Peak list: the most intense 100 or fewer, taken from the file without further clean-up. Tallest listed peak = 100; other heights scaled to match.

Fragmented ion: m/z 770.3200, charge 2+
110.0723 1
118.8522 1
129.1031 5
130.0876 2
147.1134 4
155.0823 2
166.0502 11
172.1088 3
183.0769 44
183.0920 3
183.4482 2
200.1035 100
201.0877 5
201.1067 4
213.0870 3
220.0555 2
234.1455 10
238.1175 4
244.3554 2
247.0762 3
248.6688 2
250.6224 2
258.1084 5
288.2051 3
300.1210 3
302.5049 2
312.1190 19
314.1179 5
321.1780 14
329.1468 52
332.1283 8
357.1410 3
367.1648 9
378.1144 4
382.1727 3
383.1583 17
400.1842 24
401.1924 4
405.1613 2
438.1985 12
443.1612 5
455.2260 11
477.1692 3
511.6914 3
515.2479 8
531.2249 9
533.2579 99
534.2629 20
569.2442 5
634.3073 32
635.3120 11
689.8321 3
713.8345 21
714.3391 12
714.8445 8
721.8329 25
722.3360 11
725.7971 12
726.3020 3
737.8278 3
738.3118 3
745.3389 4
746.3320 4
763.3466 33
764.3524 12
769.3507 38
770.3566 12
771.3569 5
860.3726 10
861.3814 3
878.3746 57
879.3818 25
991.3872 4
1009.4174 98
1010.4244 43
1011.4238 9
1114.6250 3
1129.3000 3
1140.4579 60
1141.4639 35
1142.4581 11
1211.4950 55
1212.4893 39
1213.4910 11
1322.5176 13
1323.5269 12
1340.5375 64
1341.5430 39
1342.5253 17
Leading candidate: AQEAMMDETPDSSK
ID confidence: 0.99
Mods: none; Share of listed intensity explained: 81%; Bond coverage: 11 of 13; Residues the ladder does not order: A1-Q2, P10-D11
Explained peaks: 147.1134 is y1; 234.1455 is y2; 321.1780 is y3; 533.2579 is y5; 634.3073 is y6; 763.3466 is y7; 878.3746 is y8; 1009.4174 is y9; 1140.4579 is y10; 1211.4950 is y11; 1340.5375 is y12; 200.1035 is b2; 329.1468 is b3; 400.1842 is b4; 531.2249 is b5; 129.1031 is y1-H2O; 130.0876 is y1-NH3; 515.2479 is y5-H2O; 745.3389 is y7-H2O; 860.3726 is y8-H2O; 1322.5176 is y12-H2O; 725.7971 is y13-H2O++; 183.0769 is b2-NH3; 312.1190 is b3-NH3; 383.1583 is b4-NH3; 172.1088 is a2; 201.0877 is internal-EA; 213.0870 is internal-PD; 247.0762 is internal-MD; 258.1084 is internal-QE; 300.1210 is internal-PDS; 314.1179 is internal-EAM-H2O; 332.1283 is internal-EAM; 378.1144 is internal-MMD; 477.1692 is internal-MDET; 201.1067 is b2 iso1; 534.2629 is y5 iso1; 635.3120 is y6 iso1; 726.3020 is y13-H2O++ iso1; 764.3524 is y7 iso1; 861.3814 is y8-H2O iso1; 879.3818 is y8 iso1; 1010.4244 is y9 iso1; 1011.4238 is y9 iso2; 1141.4639 is y10 iso1; 1142.4581 is y10 iso2; 1212.4893 is y11 iso1; 1213.4910 is y11 iso2; 1323.5269 is y12-H2O iso1; 1341.5430 is y12 iso1

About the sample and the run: The sample was sourced from Homo sapiens. Proteins were cut into peptides with trypsin. Which fragmentation method? HCD.